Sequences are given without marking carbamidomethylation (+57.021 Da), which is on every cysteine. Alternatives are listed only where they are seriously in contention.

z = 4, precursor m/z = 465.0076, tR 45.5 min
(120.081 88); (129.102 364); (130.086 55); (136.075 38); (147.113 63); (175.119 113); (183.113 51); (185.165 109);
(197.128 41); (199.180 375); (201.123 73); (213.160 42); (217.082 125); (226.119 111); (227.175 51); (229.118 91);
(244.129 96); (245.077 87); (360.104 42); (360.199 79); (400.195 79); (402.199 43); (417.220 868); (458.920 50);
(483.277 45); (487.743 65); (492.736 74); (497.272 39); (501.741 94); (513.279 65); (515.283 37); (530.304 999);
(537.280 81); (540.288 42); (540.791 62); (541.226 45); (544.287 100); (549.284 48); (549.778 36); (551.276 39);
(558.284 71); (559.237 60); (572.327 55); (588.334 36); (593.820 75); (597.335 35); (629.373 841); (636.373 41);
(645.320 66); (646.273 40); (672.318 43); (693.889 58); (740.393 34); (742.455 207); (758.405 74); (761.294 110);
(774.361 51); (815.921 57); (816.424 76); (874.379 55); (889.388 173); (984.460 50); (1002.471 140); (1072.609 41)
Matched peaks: 175.119 y1; 360.199 y3; 417.220 y4; 530.304 y5; 629.373 y6; 742.455 y7; 1072.609 y10; 572.327 y11 2+; 636.373 y12 2+; 693.889 y13 2+; 758.405 y14 2+; 815.921 y15 2+; 544.287 y15 3+; 227.175 b2; 558.284 b10 2+; 400.195 y4-NH3; 513.279 y5-NH3; 199.180 a2; 185.165 int IV-CO; 201.123 int LD-CO; 213.160 int IV; 217.082 int DE-CO; 229.118 int LD; 244.129 int DK; 245.077 int DE; 360.104 int DED; 402.199 int DKAS; 816.424 y15 2+ 13C
Interpretation: LLDEDKASDKIVLGGQR
P(correct): 99%
Modified residues: none
Molecular formula: C79H137N23O28
Calculated monoisotopic mass: 1856.0003 Da
Bonds covered: 12 of 16
Protein: Aldehyde dehydrogenase (KIW84_071226, A0A9D4ZSW1)
Residues: 367-383

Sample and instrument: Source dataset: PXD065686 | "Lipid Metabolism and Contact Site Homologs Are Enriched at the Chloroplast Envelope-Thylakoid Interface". Sample source (organism): Lathyrus oleraceus. Protease used: trypsin. Instrument of acquisition: Orbitrap Eclipse.